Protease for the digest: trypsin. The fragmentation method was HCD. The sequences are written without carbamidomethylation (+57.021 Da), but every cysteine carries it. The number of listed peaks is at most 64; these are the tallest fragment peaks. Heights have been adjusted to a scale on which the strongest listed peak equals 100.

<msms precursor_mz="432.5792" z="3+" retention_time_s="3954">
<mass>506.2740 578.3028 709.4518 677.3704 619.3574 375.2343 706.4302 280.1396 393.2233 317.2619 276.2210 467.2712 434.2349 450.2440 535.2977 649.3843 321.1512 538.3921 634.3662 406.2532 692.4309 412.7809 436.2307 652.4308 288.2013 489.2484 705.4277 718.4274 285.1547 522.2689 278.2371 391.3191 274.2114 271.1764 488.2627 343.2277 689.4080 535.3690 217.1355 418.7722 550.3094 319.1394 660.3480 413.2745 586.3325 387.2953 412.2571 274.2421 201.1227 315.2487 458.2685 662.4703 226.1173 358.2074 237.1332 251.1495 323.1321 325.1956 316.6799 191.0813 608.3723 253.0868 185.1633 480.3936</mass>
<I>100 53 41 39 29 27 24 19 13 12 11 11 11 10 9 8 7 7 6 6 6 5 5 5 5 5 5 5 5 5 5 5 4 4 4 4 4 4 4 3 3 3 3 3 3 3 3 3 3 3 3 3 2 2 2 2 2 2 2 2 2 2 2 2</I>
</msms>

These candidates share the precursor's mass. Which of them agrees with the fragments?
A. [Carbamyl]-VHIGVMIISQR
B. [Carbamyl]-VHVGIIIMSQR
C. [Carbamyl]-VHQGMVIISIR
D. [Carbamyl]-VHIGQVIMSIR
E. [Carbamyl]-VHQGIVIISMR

Choice D ([Carbamyl]-VHIGQVIMSIR). How many b and y ions match? 3 for A, 2 for B, 3 for C, 10 for D and 6 for E.

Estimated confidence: high
Assignments:
| m/z | ion |
|---|---|
| 201.1227 | internal-SI |
| 251.1495 | internal-HI |
| 271.1764 | y2-NH3 |
| 280.1396 | b2 |
| 285.1547 | internal-GQV |
| 288.2013 | y2 |
| 358.2074 | y3-NH3 |
| 375.2343 | y3 |
| 393.2233 | b3 |
| 436.2307 | internal-HIGQ |
| 450.2440 | b4 |
| 488.2627 | y4-H2O |
| 489.2484 | y4-NH3 |
| 506.2740 | y4 |
| 550.3094 | a5 |
| 578.3028 | b5 |
| 619.3574 | y5 |
| 660.3480 | b6-NH3 |
| 677.3704 | b6 |
| 718.4274 | y6 |